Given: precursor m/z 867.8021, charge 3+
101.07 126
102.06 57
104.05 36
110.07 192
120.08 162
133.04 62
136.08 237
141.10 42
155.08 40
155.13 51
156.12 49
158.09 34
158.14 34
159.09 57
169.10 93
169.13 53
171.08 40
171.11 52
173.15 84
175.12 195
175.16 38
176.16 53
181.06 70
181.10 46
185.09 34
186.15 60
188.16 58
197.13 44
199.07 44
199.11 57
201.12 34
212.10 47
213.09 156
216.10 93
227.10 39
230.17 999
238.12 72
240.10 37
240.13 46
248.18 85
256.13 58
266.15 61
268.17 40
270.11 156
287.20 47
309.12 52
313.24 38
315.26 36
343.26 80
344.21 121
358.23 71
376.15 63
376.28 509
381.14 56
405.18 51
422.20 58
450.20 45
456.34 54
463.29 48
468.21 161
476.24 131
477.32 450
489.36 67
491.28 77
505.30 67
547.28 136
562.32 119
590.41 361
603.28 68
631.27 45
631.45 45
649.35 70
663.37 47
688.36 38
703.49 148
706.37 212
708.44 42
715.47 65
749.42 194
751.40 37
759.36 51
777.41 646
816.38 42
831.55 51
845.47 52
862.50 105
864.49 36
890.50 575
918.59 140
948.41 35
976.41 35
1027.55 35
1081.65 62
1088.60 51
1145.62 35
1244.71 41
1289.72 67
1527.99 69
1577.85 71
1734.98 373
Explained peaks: 230.17 -> intact tag | 777.41 -> b7 | 890.50 -> b8 | 376.28 -> y1 | 477.32 -> y2 | 590.41 -> y3 | 136.08 -> immonium Y | 706.37 -> b6 | 749.42 -> a7 | 120.08 -> immonium F | 468.21 -> internal PTGPD | 270.11 -> internal GPD | 703.49 -> y4 | 918.59 -> y6 | 101.07 -> immonium Q | 562.32 -> b4 | 862.50 -> a8 | 216.10 -> internal SGA | 238.12 -> internal PTG-18 | 358.23 -> b2 | 649.35 -> b5 | 505.30 -> b3 | 376.15 -> internal PDY | 1081.65 -> y7 | 256.13 -> internal PTG | 1088.60 -> b10 | 831.55 -> y5 | 631.27 -> internal PTGPDY | 1244.71 -> y8 | 688.36 -> b6-18 | 1145.62 -> b11
Peptide call: [+229.1629]-GAFGSGALPTGPDYYSQLLTK[+229.1629]
Confidence: very strong, 99%
Alternatives: none in contention
PTMs: a TMT 6/10/11-plex tag on the N-terminus and a TMT 6/10/11-plex tag on K21
Elemental formula: C114[13C]8H187N25[15N]2O35
Error: -1.8 ppm
Cleavages seen: 17 of 20
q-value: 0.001
Order taken from the database: G1-A2, P9-T10, P12-D13

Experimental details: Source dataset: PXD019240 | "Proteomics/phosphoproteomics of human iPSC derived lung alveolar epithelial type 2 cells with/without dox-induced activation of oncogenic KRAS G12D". Source species: Homo sapiens. Experimental condition: strain: iPSC line with NKX2-1 GFP and SFTPC tdTomato reporters; material: iPSC-derived alveolar epithelial type 2 cells; genotype: doxycycline-inducible KRAS G12D in AAVS1; extract: whole proteome; tmt mix: doxycycline vs vehicle. Enzymatic digestion was performed using trypsin. Acquired on Q Exactive HF-X. Fragment peaks have been charge-reduced to 1+ wherever their charge could be determined.